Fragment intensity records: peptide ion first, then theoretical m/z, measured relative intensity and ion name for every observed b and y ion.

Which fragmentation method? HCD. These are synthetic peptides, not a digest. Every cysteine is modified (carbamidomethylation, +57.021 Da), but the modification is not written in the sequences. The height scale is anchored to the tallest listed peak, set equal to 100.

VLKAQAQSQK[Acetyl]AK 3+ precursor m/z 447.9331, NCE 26
147.113	5	y1
213.160	17	b2
218.150	7	y2
258.661	1	y4++
270.679	2	b5++
302.177	5	y5++
306.197	7	b6++
366.206	2	y6++
370.227	5	b7++
388.255	15	y3
401.725	1	y7++
412.292	2	b4
413.743	2	b8++
501.272	1	y9++
516.314	11	y4
540.350	6	b5
565.320	100	y10++
603.346	64	y5
611.388	10	b6
621.862	79	y11++
731.405	8	y6
739.446	2	b7
802.442	5	y7
930.500	2	y8
1001.537	7	y9

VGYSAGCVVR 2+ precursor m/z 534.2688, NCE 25
157.097	13	b2
175.119	10	y1
274.187	5	y2
320.160	16	b3
331.176	1	y6++
373.256	4	y3
374.692	3	y7++
407.193	9	b4
456.224	45	y8++
478.230	7	b5
484.735	5	y9++
533.286	9	y4
535.251	1	b6
590.308	70	y5
661.345	62	y6
748.377	100	y7
794.350	1	b8
893.419	2	b9
911.440	21	y8
968.462	48	y9

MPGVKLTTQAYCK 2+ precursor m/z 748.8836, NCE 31
147.113	29	y1
229.101	6	b2
286.122	9	b3
307.143	72	y2
385.190	24	b4
470.207	26	y3
514.284	6	b10++
541.244	16	y4
556.792	10	y9++
626.369	11	b6
634.837	25	y11++
683.363	100	y12++
770.350	22	y6
871.398	41	y7
984.482	42	y8
1027.560	24	b10
1112.577	60	y9
1190.624	24	b11
1211.645	7	y10
1268.667	26	y11